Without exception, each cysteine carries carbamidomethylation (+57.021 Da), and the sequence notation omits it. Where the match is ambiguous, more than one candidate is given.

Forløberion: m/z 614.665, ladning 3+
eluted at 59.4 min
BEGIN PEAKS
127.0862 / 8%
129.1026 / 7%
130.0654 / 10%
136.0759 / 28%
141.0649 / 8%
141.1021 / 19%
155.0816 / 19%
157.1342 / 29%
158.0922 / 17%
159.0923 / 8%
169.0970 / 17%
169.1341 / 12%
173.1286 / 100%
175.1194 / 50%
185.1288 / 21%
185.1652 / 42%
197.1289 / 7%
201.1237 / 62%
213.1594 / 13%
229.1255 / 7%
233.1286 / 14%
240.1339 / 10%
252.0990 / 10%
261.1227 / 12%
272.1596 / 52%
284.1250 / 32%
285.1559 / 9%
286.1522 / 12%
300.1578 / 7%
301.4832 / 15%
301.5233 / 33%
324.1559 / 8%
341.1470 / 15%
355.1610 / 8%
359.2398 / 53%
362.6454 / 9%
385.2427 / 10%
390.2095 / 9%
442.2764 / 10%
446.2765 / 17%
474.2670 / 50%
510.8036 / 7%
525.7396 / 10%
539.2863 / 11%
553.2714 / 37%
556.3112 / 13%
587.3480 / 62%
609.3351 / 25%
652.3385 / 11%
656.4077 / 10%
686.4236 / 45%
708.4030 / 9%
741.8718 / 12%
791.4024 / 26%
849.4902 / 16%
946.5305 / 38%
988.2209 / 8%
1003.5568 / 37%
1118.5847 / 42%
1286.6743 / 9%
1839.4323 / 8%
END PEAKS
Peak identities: 175.1194 = y1 | 359.2398 = y3 | 474.2670 = y4 | 587.3480 = y5 | 686.4236 = y6 | 849.4902 = y7 | 946.5305 = y8 | 1003.5568 = y9 | 1118.5847 = y10 | 1286.6743 = y12 | 201.1237 = b2 | 272.1596 = b3 | 385.2427 = b4 | 556.3112 = b6 | 158.0922 = y1-NH3 | 229.1255 = y2-NH3 | 539.2863 = b6-NH3 | 173.1286 = a2 | 127.0862 = int(GP-CO) | 141.1021 = int(PA-CO) | 155.0816 = int(GP) | 157.1342 = int(LA-CO) | 169.0970 = int(PA) | 185.1288 = int(LA) | 185.1652 = int(VL-CO) | 213.1594 = int(VL) | 233.1286 = int(PY-CO) | 261.1227 = int(PY) | 284.1250 = int(PAD) | 285.1559 = int(IGN) | 300.1578 = int(DIA) | 341.1470 = int(PADG) | 136.0759 = Imm-Y
Best hit: SLAIGNPADGPYVLDIAR
Conf.: confident
Runners-up: -
Modified residues: none
Explained intensity: 73%
Bond coverage: 13 of 17
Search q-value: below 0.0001
Protein match: Threonine synthase (thrC, A0ABY6I7D7)
Location: 328-345
Species: Streptomyces peucetius
Precursor neutral mass: 1840.973 Da

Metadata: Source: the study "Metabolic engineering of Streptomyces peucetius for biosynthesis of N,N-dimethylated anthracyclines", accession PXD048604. Sample from Streptomyces peucetius subsp. caesius. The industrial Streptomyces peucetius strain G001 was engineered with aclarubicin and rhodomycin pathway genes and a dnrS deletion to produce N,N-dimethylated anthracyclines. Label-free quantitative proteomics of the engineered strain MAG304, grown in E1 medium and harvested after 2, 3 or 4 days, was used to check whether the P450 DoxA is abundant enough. Digestion of the proteins employed trypsin. These are HCD spectra acquired on Q Exactive HF.